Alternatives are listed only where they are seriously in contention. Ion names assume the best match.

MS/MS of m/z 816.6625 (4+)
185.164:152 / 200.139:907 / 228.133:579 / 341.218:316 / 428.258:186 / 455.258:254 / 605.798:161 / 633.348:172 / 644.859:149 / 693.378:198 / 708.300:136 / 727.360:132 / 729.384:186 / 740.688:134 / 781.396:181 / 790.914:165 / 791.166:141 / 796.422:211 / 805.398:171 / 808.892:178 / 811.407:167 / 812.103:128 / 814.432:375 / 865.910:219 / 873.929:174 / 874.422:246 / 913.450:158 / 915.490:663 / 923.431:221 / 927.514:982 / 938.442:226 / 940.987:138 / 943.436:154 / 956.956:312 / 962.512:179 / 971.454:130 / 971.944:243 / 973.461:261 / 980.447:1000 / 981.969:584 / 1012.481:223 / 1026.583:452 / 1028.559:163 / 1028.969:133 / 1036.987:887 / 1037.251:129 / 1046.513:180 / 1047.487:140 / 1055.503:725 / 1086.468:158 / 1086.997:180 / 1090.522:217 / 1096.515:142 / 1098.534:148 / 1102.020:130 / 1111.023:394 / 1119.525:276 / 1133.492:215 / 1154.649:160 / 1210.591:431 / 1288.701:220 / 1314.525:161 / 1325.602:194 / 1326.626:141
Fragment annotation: y6+ (633.348) | y9+ +DLT (962.512) | y12+ +PTK (1288.701) | y12++ (644.859) | y17++ (938.442) | y18++ +S (981.969) | y19++ +F (1055.503) | y20++ +Q (1119.525) | b4+ (428.258) | b8+ (814.432) | b9+ +L (927.514) | b10+ +V (1026.583) | b11+ +Q (1154.649) | b16++ (873.929) | b19++ +NDP (1036.987) | y13-H2O++ (693.378) | y18-NH3++ (973.461) | y19-H2O++ (1046.513) | y20-NH3++ (1111.023) | b8-H2O+ (796.422) | b9-H2O++ (455.258) | VQ-CO internal (200.139) | VQ internal (228.133) | LVQ internal (341.218)
Likeliest peptide: KLADGDITLVQFSEDNNDPTKDLTGLTNTK
Match probability: 90%
Mods: none
Share of listed intensity explained: 52%
Bond coverage: 12 of 29
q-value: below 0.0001
Source protein: BMP family ABC transporter substrate-binding protein (WMQ36_22430, A0ABV1DCK1)
Taxon: Enterocloster hominis
Precursor neutral mass: 3262.621 Da
Stretches of unproven order: K1-D4, G5-T8, E14-N16, N17-D18, T20-K21, D22-T24, G25-K30

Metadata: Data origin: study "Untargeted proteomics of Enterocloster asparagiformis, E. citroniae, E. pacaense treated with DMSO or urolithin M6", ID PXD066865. Enzyme used for proteolysis: trypsin. The experiment used Orbitrap Fusion as its mass spectrometer.